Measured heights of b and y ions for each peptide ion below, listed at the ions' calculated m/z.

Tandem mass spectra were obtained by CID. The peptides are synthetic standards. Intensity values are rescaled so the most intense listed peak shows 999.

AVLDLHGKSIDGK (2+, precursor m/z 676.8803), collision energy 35
204.1343|185 y2
284.1969|74 b3
319.1612|123 y3
352.7005|12 y7²⁺
353.6978|37 b7²⁺
399.2238|259 b4
417.7452|62 b8²⁺
421.2299|99 y8²⁺
432.2453|74 y4
461.2613|25 b9²⁺
477.7720|284 y9²⁺
512.3079|173 b5
517.8033|62 b10²⁺
519.2773|715 y5
535.2855|123 y10²⁺
575.3168|136 b11²⁺
591.8275|765 y11²⁺
603.8275|148 b12²⁺
641.3617|222 y12²⁺
647.3723|271 y6
649.3668|999 b6
704.3937|740 y7
706.3882|111 b7
834.4832|210 b8
841.4526|691 y8
921.5153|62 b9
954.5367|271 y9
1034.5994|123 b10
1069.5636|185 y10
1149.6262|789 b11
1182.6477|99 y11
1206.6477|74 b12

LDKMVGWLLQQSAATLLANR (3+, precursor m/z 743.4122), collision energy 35
289.1619|140 y2
344.2110|20 y6²⁺
357.2133|70 b3
360.1990|460 y3
415.7151|30 b7²⁺
458.7642|30 y9²⁺
472.2571|20 b8²⁺
473.2831|999 y4
488.2537|90 b4
522.7935|90 y10²⁺
528.7991|40 b9²⁺
586.3671|529 y5
587.3221|559 b5
592.8284|100 b10²⁺
643.3647|150 y12²⁺
644.3436|210 b6
656.8577|200 b11²⁺
687.4148|749 y6
700.3738|809 b12²⁺
735.8923|80 b13²⁺
758.4519|849 y7
771.4109|210 b14²⁺
792.9465|50 y14²⁺
821.4572|160 y15²⁺
821.9347|500 b15²⁺
829.4890|450 y8
830.4229|849 b7
870.9914|110 y16²⁺
878.4767|450 b16²⁺
916.5211|390 y9
935.0188|390 b17²⁺
936.5117|80 y17²⁺
943.5070|310 b8
970.5374|190 b18²⁺
1000.5591|50 y18²⁺
1027.5588|80 b19²⁺
1044.5796|190 y10
1056.5911|230 b9
1058.0726|230 y19²⁺
1172.6382|60 y11
1184.6497|70 b10
1285.7223|20 y12
1312.7083|50 b11
1399.7402|30 b12

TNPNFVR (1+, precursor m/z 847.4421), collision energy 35
274.1874|58 y2
421.2558|211 y3
427.1936|38 b4
535.2987|58 y4
574.2620|211 b5
632.3515|999 y5
673.3304|173 b6

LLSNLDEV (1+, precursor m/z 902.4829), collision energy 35
362.1558|30 y3
428.2504|110 b4
475.2399|20 y4
541.3344|330 b5
589.2828|90 y5
656.3614|529 b6
676.3148|270 y6
785.4039|999 b7
789.3989|20 y7

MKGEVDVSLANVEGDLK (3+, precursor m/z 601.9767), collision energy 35
260.1969|180 y2
330.6547|30 b6²⁺
375.2238|50 y3
380.1889|60 b7²⁺
387.7032|120 y7²⁺
423.2218|220 y8²⁺
432.2453|350 y4
446.2068|40 b4
479.7638|290 y9²⁺
515.7655|569 b10²⁺
523.2798|210 y10²⁺
545.2752|90 b5
561.2878|979 y5
572.7870|579 b11²⁺
622.3212|480 b12²⁺
630.3275|50 y12²⁺
660.3563|470 y6
679.8618|10 y13²⁺
686.8425|320 b13²⁺
715.3532|50 b14²⁺
744.3831|60 y14²⁺
759.3705|210 b7
772.8667|470 b15²⁺
774.3992|999 y7
829.4087|380 b16²⁺
836.9412|30 y16²⁺
845.4363|689 y8
846.4026|430 b8
958.5204|80 y9
959.4866|200 b9
1030.5238|80 b10
1045.5524|100 y10
1144.6208|70 y11

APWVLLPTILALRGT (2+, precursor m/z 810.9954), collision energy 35
333.1881|20 y3
355.1765|50 b3
422.7662|10 y8²⁺
446.2722|30 y4
454.2449|100 b4
471.2926|80 y9²⁺
517.3093|60 y5
527.8346|20 y10²⁺
567.3289|240 b5
584.3766|40 y11²⁺
630.3933|100 y6
680.4130|649 b6
722.9556|180 b13²⁺
726.9505|70 y13²⁺
743.4774|120 y7
751.4663|450 b14²⁺
775.4769|180 y14²⁺
777.4658|30 b7
844.5251|20 y8
878.5134|20 b8
941.5778|999 y9
991.5975|50 b9
1054.6619|310 y10
1104.6815|50 b10
1167.7460|230 y11
1175.7188|30 b11
1266.8143|60 y12
1288.8027|20 b12
1452.8937|30 y13

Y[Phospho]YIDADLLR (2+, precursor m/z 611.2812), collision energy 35
175.1190|20 y1
288.2030|80 y2
351.6927|10 y6²⁺
401.2871|210 y3
407.1003|759 b2
408.2347|100 y7²⁺
489.7664|10 y8²⁺
516.3140|210 y4
520.1843|240 b3
587.3511|270 y5
635.2112|150 b4
702.3781|490 y6
706.2484|50 b5
815.4622|999 y7
821.2753|130 b6
934.3594|50 b7
978.5255|20 y8
1047.4435|70 b8

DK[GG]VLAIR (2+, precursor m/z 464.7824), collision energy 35
175.1190|140 y1
288.2030|170 y2
358.1721|270 b2
359.2401|470 y3
407.2689|390 y6²⁺
457.2405|260 b3
472.3242|619 y4
570.3246|180 b4
571.3926|999 y5
641.3617|80 b5
754.4457|150 b6

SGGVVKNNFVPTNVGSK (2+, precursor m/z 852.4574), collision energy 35
291.1663|30 y3
301.1506|30 b4
390.2347|20 y4
400.2191|40 b5
504.2776|30 y5
528.3140|20 b6
605.3253|20 y6
642.3569|40 b7
652.8515|80 y12²⁺
702.3781|999 y7
707.3779|10 b14²⁺
756.3999|30 b8
780.4307|40 y15²⁺
801.4465|130 y8
903.4683|50 b9
948.5149|60 y9
1002.5367|380 b10
1062.5579|100 y10
1176.6007|240 y11
1200.6372|10 b12
1304.6957|100 y12
1314.6801|20 b13
1403.7642|30 y13
1413.7485|50 b14

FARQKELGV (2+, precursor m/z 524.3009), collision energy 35
175.1077|50 y2
219.1128|70 b2
288.1918|70 y3
316.1874|70 b5²⁺
375.2139|130 b3
380.7086|160 b6²⁺
415.2481|60 y7²⁺
417.2344|70 y4
437.2507|999 b7²⁺
450.7667|120 y8²⁺
465.7614|490 b8²⁺
503.2725|210 b4
545.3293|30 y5
631.3674|340 b5
673.3879|120 y6
760.4100|320 b6
829.4890|70 y7
873.4941|80 b7
900.5261|10 y8
930.5156|30 b8

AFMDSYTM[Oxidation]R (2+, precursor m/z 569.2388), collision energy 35
175.1190|40 y1
219.1128|340 b2
322.1544|60 y2
350.1533|110 b3
394.6658|20 y6²⁺
423.2020|310 y3
460.1860|889 y7²⁺
465.1802|240 b4
533.7203|170 y8²⁺
552.2123|260 b5
586.2654|240 y4
673.2974|470 y5
715.2756|140 b6
788.3243|919 y6
816.3232|40 b7
919.3648|999 y7
963.3586|60 b8

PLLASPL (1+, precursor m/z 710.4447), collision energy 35
211.1441|20 b2
229.1547|50 y2
316.1867|60 y3
324.2282|130 b3
387.2238|10 y4
395.2653|120 b4
482.2973|999 b5
500.3079|30 y5
579.3501|60 b6
613.3920|60 y6